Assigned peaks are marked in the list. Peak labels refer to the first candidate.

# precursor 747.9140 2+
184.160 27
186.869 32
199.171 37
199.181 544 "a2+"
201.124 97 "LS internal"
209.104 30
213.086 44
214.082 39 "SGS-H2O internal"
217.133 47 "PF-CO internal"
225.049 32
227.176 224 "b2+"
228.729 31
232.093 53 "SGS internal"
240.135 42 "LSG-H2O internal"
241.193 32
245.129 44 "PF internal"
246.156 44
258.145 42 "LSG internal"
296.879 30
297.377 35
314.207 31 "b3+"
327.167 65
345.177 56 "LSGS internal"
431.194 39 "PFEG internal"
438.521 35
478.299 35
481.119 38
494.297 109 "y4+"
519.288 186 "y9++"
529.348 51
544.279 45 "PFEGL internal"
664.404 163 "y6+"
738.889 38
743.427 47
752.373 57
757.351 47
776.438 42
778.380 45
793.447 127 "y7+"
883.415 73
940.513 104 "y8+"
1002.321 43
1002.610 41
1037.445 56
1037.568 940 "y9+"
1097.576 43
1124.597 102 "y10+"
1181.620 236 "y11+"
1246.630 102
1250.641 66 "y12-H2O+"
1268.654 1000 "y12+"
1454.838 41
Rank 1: LLSGSPFEGLFSLK (confidence 0.99)
PTMs: none
Molecular formula: C71H111N15O20
Calculated mass: 1493.8130 Da
Mass error: +0.3 ppm
Organism: Saccharomyces cerevisiae
Observed mass: 1493.813 Da
Stretches of unproven order: G9-L10, F11-K14

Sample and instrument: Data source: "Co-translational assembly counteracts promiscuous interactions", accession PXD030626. Sample: Saccharomyces cerevisiae. Peptides were produced with trypsin as the protease. What were the spectra measured on? Orbitrap Fusion Lumos. Charge deconvolution was applied to those fragments whose charge was readable.